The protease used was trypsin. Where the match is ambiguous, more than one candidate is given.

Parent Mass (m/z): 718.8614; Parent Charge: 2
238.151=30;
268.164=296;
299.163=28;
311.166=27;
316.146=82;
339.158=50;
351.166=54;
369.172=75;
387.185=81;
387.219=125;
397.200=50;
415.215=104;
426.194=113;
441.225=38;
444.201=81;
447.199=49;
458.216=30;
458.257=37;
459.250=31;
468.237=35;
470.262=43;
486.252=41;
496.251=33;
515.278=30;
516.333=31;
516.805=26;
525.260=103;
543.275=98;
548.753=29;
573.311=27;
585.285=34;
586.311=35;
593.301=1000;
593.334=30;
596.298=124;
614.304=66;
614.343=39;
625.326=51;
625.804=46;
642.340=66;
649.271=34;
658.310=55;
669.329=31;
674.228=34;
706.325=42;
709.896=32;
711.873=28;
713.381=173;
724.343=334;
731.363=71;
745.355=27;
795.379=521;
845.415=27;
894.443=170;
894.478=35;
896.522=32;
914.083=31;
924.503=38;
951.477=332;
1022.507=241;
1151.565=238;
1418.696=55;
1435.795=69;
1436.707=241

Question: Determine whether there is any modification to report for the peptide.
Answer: Negative.

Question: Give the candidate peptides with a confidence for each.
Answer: {"VSVEAGVAMPWYK": 0.99}

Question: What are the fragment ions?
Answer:
593.301  y4+
795.379  y6+
724.343  y5+
951.477  y8+
268.164  b3-H2O+
1022.507  y9+
1436.707  parent+
1151.565  y10+
713.381  b8+
894.443  y7+
387.219  a4+
415.215  b4+
525.260  b6-H2O+
543.275  b6+
316.146  internal SVE
387.185  internal SVEA
642.340  b7+
397.200  b4-H2O+
447.199  internal PWY
625.804  y11++
486.252  b5+
614.343  a7+
458.257  a5+
468.237  b5-H2O+
496.251  y3+
669.329  y12++
515.278  a6+

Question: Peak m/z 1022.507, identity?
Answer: You are looking at y9+ at m/z 1022.507, which corresponds to the last 9 residues (AGVAMPWYK), charge 1+.